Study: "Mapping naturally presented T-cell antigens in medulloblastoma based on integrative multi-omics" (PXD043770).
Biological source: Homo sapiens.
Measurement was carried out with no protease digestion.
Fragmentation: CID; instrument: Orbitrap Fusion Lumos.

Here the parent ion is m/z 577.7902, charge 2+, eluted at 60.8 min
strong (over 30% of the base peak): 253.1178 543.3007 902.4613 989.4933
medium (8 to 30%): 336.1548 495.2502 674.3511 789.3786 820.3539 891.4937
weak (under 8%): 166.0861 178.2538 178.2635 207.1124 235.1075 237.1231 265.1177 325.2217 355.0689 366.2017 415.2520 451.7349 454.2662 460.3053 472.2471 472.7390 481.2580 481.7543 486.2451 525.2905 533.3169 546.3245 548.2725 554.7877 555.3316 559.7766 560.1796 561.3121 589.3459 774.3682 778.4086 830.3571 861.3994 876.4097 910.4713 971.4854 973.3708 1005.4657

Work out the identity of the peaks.
166.09 y1, 253.12 y2, 366.20 y3, 830.36 y7, 325.22 b3, 454.27 b4, 674.35 b6, 789.38 b7, 902.46 b8, 451.73 b8^2+, 989.49 b9, 495.25 b9^2+, 235.11 y2-H2O, 971.49 b9-H2O, 486.25 b9-H2O^2+

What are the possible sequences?
KPVEGYDISF (99%)

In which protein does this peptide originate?
Actin-related protein 2/3 complex subunit 4 (ARPC4, P59998), residues 107 to 116.

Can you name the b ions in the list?
b3, b4, b6, b7, b8 and b9.